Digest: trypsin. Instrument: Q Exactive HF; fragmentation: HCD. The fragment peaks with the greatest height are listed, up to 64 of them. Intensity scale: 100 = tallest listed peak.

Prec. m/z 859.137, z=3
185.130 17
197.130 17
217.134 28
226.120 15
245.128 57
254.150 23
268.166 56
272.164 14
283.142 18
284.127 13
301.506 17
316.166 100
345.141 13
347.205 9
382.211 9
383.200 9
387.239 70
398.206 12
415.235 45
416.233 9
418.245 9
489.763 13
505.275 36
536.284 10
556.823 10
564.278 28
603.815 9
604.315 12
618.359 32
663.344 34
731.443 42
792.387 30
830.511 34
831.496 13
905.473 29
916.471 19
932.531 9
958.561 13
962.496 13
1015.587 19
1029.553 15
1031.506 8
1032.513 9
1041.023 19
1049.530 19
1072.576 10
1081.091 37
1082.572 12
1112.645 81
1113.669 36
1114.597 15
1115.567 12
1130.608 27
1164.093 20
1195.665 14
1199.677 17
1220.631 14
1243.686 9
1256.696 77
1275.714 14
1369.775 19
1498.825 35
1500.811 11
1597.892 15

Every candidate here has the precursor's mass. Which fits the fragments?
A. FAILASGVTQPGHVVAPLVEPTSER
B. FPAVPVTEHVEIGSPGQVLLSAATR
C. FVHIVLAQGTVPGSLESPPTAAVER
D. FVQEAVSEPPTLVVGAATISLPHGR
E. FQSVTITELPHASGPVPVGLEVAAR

Pick B, FPAVPVTEHVEIGSPGQVLLSAATR. In terms of matched b and y ions, the counts are 0 for A, 22 for B, 0 for C, 0 for D and 0 for E.

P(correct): 0.99
Peak annotations:
197.130  internal VP
217.134  a2
245.128  b2
254.150  internal LSA-H2O
268.166  internal PAV
272.164  internal LSA
283.142  internal PGQ
316.166  b3
347.205  y3
382.211  internal PGQV
387.239  a4
415.235  b4
418.245  y4
489.763  b9++
505.275  y5
556.823  y11++
564.278  internal PVTEH
603.815  b11++
604.315  b11++ isotope
618.359  y6
663.344  internal PVTEHV
731.443  y7
830.511  y8
958.561  y9
1015.587  y10
1072.576  y21-NH3++
1081.091  y21++
1112.645  y11
1130.608  y22++
1199.677  y12
1256.696  y13
1369.775  y14
1498.825  y15
1597.892  y16
Probably mixed in: SEQMLTLAEVEEIAR (2+, m/z 859.94): b3 345.141, y8 916.471, y9 1029.553, y11 1243.686